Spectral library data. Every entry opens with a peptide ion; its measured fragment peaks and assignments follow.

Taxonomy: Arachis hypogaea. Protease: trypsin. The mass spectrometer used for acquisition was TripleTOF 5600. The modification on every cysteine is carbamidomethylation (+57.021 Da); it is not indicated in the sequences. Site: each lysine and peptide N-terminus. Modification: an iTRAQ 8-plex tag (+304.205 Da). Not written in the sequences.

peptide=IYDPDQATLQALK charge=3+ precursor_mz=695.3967
101.0708(6) "Q immonium", 136.0754(8) "Y immonium", 139.0857(12), 141.0910(13), 141.1035(4), 143.1004(17)
145.1033(19), 147.1087(12), 149.1158(10), 155.0810(6), 158.0893(5), 161.1094(5)
167.0814(4), 175.1166(14), 183.0729(4), 185.0907(8), 187.1421(9), 200.1022(6)
201.1818(35), 203.1842(18), 205.1892(15), 213.0862(22), 215.1210(5), 219.1923(21)
221.1939(13), 223.1995(12), 228.1351(5), 230.1145(13), 233.1271(4), 242.1499(10)
279.1009(7), 289.1319(5), 301.1865(4), 304.2180(13), 305.2080(25) "intact tag", 313.1891(5)
328.1176(7), 329.1765(8), 341.1332(4), 341.1486(20), 390.2979(15) "a1", 417.1868(4)
417.2884(5), 418.2926(100) "b1", 420.2333(6), 442.2665(4), 450.3122(4), 451.3133(47) "y1"
452.3069(6), 452.3221(6), 456.1714(6) "int DPDQ", 478.1947(6), 531.3652(4), 531.3856(6)
553.3682(6) "a2", 564.3993(30) "y2", 565.3891(4), 581.3566(39) "b2", 582.3705(5), 598.3713(4)
635.4292(25) "y3", 635.4540(6), 636.4463(6), 638.3280(6), 703.3873(6), 737.4012(5)
737.4277(5), 745.4809(9) "y4-H2O", 746.4737(22) "y4-NH3", 763.4924(12) "y4", 763.5145(5), 774.4479(5)
808.4521(5), 861.4590(19), 861.4910(9), 876.5757(4) "y5", 908.4484(19) "b5", 908.4764(22)
974.5295(18), 974.5590(23), 974.5828(8), 1036.4984(6), 1036.5073(5), 1036.5188(10) "b6"
1036.5422(9), 1087.5981(15), 1087.6304(46), 1087.6639(15), 1087.7006(4), 1107.5455(7)
1107.5514(8) "b7", 1107.5879(6), 1173.6371(5), 1190.5752(8), 1190.6079(4) "b8-H2O", 1190.6117(13)
1208.6107(8) "b8", 1208.6372(5), 1243.7216(4), 1275.7054(6)
Certainty: 99%